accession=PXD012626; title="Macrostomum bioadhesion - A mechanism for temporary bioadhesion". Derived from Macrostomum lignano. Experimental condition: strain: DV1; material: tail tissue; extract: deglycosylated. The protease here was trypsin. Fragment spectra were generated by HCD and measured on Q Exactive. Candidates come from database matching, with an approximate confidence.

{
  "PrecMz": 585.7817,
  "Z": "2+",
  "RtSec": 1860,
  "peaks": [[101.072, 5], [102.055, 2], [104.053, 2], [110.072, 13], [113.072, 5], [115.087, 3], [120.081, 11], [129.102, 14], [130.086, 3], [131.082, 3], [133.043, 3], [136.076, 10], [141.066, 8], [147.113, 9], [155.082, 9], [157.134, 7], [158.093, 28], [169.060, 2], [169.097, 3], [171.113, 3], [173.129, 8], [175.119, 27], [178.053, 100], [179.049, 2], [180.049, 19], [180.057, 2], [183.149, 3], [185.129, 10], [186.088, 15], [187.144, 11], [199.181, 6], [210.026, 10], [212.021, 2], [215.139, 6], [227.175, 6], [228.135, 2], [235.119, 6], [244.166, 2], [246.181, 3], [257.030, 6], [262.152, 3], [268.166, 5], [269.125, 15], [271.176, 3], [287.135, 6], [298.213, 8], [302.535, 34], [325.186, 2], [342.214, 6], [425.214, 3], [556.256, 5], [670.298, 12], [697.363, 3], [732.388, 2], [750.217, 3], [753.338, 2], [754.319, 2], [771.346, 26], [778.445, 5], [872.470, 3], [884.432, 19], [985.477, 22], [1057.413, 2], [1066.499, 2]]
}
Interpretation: NATLTNMYSR [firm]
PTMs: none; Monoisotopic mass: 1169.5499 Da; Mass error: -0.9 ppm; Explained intensity: 34%; Bonds covered: 8 of 9; Observed mass: 1169.549 Da; Residues the ladder does not order: N1-A2
Ion assignments: 175.12 y1, 262.15 y2, 425.21 y3, 556.26 y4, 670.30 y5, 771.35 y6, 884.43 y7, 985.48 y8, 186.09 b2, 287.14 b3, 753.34 y6-H2O, 754.32 y6-NH3, 169.06 b2-NH3, 269.13 b3-H2O, 158.09 a2, 104.05 imm M, 136.08 imm Y